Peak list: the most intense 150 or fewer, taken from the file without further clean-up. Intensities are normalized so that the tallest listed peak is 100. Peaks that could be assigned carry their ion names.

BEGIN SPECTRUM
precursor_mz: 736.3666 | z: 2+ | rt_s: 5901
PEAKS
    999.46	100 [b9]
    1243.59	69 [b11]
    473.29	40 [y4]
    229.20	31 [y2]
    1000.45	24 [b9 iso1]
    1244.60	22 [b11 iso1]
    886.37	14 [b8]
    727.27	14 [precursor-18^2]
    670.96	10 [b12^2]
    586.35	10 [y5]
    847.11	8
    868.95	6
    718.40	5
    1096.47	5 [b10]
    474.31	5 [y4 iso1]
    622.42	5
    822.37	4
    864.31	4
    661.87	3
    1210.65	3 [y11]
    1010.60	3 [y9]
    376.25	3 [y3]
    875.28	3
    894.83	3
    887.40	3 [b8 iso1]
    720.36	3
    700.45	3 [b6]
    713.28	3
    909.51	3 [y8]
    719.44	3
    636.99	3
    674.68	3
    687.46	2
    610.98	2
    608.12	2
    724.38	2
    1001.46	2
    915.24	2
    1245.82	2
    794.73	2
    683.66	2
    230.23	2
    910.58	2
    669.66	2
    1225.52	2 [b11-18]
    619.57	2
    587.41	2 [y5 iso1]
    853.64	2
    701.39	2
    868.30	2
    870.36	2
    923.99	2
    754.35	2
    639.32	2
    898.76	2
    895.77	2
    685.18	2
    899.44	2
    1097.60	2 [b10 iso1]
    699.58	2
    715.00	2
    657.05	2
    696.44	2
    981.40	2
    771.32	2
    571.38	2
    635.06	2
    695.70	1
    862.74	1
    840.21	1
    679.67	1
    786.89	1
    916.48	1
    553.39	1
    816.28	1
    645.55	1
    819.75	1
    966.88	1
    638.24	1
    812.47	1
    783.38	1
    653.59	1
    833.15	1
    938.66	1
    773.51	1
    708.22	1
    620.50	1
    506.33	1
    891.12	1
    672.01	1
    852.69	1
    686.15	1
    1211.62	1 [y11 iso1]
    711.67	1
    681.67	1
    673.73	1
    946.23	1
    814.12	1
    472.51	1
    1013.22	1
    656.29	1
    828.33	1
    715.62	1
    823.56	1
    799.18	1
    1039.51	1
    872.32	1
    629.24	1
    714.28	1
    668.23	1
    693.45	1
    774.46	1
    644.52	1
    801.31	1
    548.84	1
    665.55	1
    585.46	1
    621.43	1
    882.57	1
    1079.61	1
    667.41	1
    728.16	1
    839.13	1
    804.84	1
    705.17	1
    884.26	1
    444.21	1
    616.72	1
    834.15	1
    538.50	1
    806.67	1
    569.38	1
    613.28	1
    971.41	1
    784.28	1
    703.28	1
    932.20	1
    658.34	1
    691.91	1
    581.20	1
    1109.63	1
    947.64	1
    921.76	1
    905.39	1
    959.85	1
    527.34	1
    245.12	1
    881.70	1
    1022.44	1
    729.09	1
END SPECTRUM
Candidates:
- TC[+57.0215]TVTHADLPFPL - 99%
Mods: carbamidomethylation on C2
Calculated mass: 1470.7177 Da
Precursor error: +0.6 ppm
Bonds covered: 9 of 12
Neutral mass: 1470.719 Da
Order taken from the database: T1-C2, T3-V4, A7-D8

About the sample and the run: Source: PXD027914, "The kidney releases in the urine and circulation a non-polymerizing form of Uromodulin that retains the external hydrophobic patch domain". Sampled organism(s): Homo sapiens. Recorded for this sample: method: Orbitrap Fusion Lumos, chymotrypsin digest, CID. Peptides were generated by digestion with chymotrypsin. MS2 fragmentation method: CID. Low-resolution MS/MS; allow 0.5 m/z on fragment masses.